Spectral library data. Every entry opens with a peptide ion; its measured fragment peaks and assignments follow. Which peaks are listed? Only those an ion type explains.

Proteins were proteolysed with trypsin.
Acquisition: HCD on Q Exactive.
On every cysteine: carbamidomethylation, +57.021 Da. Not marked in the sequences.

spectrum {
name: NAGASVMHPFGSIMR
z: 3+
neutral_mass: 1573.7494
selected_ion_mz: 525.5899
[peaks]
mz:807.4169 int:100 = y7
mz:120.0809 int:70 = Imm-F
mz:158.0924 int:43 = a2
mz:186.0872 int:20 = b2
mz:944.4777 int:20 = y8
mz:710.3621 int:19 = y6
mz:175.1187 int:16 = y1
mz:1075.5123 int:13 = y9
mz:216.0980 int:11 = int(GAS)
mz:169.0606 int:10 = b2-NH3
mz:245.1288 int:9 = y4-NH3(2+)
mz:472.7414 int:9 = y8(2+)
mz:404.2128 int:8 = y7(2+)
mz:243.1084 int:7 = b3
mz:198.0870 int:7 = int(GAS-H2O)
mz:315.1664 int:5 = int(GASV)
}
Reliability: almost certain

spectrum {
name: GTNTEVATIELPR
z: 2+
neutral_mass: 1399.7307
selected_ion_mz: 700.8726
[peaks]
mz:799.4674 int:100 = y7
mz:898.5355 int:90 = y8
mz:728.4307 int:49 = y6
mz:1027.5784 int:40 = y9
mz:385.2559 int:33 = y3
mz:272.1718 int:32 = y2
mz:514.2986 int:27 = y4
mz:216.0980 int:25 = int(TN)
mz:627.3835 int:23 = y5
mz:255.1456 int:21 = y2-NH3
mz:1128.6277 int:19 = y10
mz:198.0874 int:17 = int(TN-H2O)
mz:485.1986 int:14 = b5-H2O
mz:141.0659 int:13 = b2-H2O
mz:175.1190 int:13 = y1
mz:356.1560 int:12 = b4-H2O
mz:374.1674 int:9 = b4
mz:327.1301 int:9 = int(NTE-H2O)
mz:255.1093 int:8 = b3-H2O
mz:231.0974 int:7 = int(TE)
mz:345.1407 int:7 = int(NTE)
mz:159.0767 int:6 = b2
mz:781.4597 int:5 = y7-H2O
mz:188.1032 int:5 = int(TN-CO)
mz:584.2661 int:5 = b6-H2O
mz:880.5257 int:5 = y8-H2O
mz:213.0870 int:5 = int(TE-H2O)
mz:273.1193 int:5 = b3
mz:131.0817 int:5 = a2
mz:368.2288 int:5 = y3-NH3
mz:486.1880 int:5 = b5-NH3
mz:415.2196 int:4 = int(ATIE)
mz:496.2831 int:4 = y4-H2O
mz:503.2105 int:4 = b5
mz:1009.5652 int:4 = y9-H2O
mz:158.0923 int:4 = y1-NH3
mz:585.2549 int:4 = b6-NH3
mz:1242.6801 int:3 = y11
mz:201.1237 int:3 = int(EV-CO)
mz:444.2091 int:3 = int(NTEV)
mz:203.1033 int:2 = int(TE-CO)
mz:243.1345 int:2 = int(IE)
mz:1110.6160 int:2 = y10-H2O
mz:1225.6364 int:2 = y11-NH3
mz:344.1821 int:2 = int(TIE)
mz:229.1186 int:2 = int(EV)
mz:330.1675 int:2 = int(TEV)
mz:312.1569 int:2 = int(TEV-H2O)
}
Reliability: almost certain

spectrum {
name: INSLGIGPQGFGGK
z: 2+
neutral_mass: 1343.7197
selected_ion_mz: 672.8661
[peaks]
mz:129.1022 int:100 = y1-H2O
mz:747.3757 int:93 = y8
mz:228.1342 int:61 = b2
mz:917.4803 int:54 = y10
mz:120.0809 int:54 = Imm-F
mz:315.1675 int:45 = b3
mz:297.1553 int:43 = b3-H2O
mz:465.2435 int:33 = y5
mz:130.0859 int:32 = y1-NH3
mz:147.1123 int:30 = y1
mz:690.3577 int:27 = y7
mz:341.2181 int:23 = int(LGIG)
mz:211.1071 int:21 = b2-NH3
mz:187.1075 int:21 = y2-NH3
mz:372.1869 int:20 = int(NSLG)
mz:860.4607 int:19 = y9
mz:1117.6005 int:17 = y12
mz:261.1553 int:16 = y3
mz:268.1640 int:15 = int(IGP)
mz:283.1396 int:14 = int(GPQ)
mz:200.1371 int:11 = a2
mz:244.1312 int:9 = y3-NH3
}
Reliability: almost certain

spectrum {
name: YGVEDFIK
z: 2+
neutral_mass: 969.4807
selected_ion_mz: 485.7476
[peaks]
mz:136.0757 int:100 = Imm-Y
mz:120.0810 int:35 = Imm-F
mz:129.1025 int:32 = y1-H2O
mz:147.1128 int:23 = y1
mz:807.4257 int:22 = y7
mz:130.0863 int:18 = y1-NH3
mz:221.0920 int:13 = b2
mz:260.1970 int:9 = y2
mz:201.1233 int:9 = int(VE-CO)
mz:407.2643 int:9 = y3
mz:522.2943 int:8 = y4
mz:392.1442 int:7 = int(EDF)
mz:651.3346 int:7 = y5
mz:193.0970 int:7 = a2
mz:245.0765 int:6 = int(ED)
mz:344.1455 int:5 = int(VED)
mz:750.4030 int:5 = y6
mz:233.1648 int:5 = int(FI-CO)
mz:263.1030 int:4 = int(DF)
mz:401.1679 int:4 = int(GVED)
mz:229.1183 int:3 = int(VE)
mz:157.0970 int:3 = int(GV)
mz:633.3276 int:3 = y5-H2O
mz:374.1325 int:3 = int(EDF-H2O)
mz:227.0664 int:3 = int(ED-H2O)
mz:261.1595 int:3 = int(FI)
mz:242.1863 int:3 = y2-H2O
mz:326.1719 int:3 = y5(2+)
mz:491.2130 int:2 = int(VEDF)
}
Reliability: almost certain

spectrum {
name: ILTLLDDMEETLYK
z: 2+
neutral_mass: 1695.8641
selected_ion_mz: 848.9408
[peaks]
mz:199.1811 int:100 = a2
mz:310.2135 int:77 = b3-H2O
mz:227.1760 int:77 = b2
mz:328.2239 int:66 = b3
mz:187.1446 int:60 = int(LT-CO)
mz:1143.4907 int:52 = y9
mz:215.1396 int:51 = int(LT)
mz:1256.5752 int:43 = y10
mz:524.3085 int:23 = y4
mz:1028.4597 int:22 = y8
mz:310.1769 int:22 = y2
mz:136.0761 int:20 = Imm-Y
mz:1470.7084 int:19 = y12
mz:147.1132 int:17 = y1
mz:129.1028 int:15 = y1-H2O
mz:653.3535 int:15 = y5
mz:913.4329 int:14 = y7
mz:197.1295 int:14 = int(LT-H2O)
mz:1369.6646 int:13 = y11
mz:441.3069 int:12 = b4
mz:130.0866 int:11 = y1-NH3
mz:247.0758 int:9 = int(DM)
mz:782.3928 int:9 = y6
mz:423.2574 int:9 = y3
mz:344.1449 int:8 = int(LDD)
mz:413.3129 int:7 = a4
mz:201.1242 int:5 = int(LD-CO)
mz:219.0810 int:5 = int(DM-CO)
mz:261.0911 int:5 = int(ME)
mz:259.0930 int:5 = int(EE)
mz:635.3445 int:5 = y5-H2O
mz:390.1338 int:4 = int(MEE)
mz:443.2507 int:4 = int(TLLD)
mz:362.1031 int:3 = int(DDM)
mz:536.3790 int:3 = b5-H2O
mz:526.3967 int:3 = a5
mz:554.3920 int:3 = b5
mz:229.1185 int:3 = int(LD)
mz:1125.4877 int:3 = y9-H2O
mz:457.2307 int:3 = int(LLDD)
}
Reliability: almost certain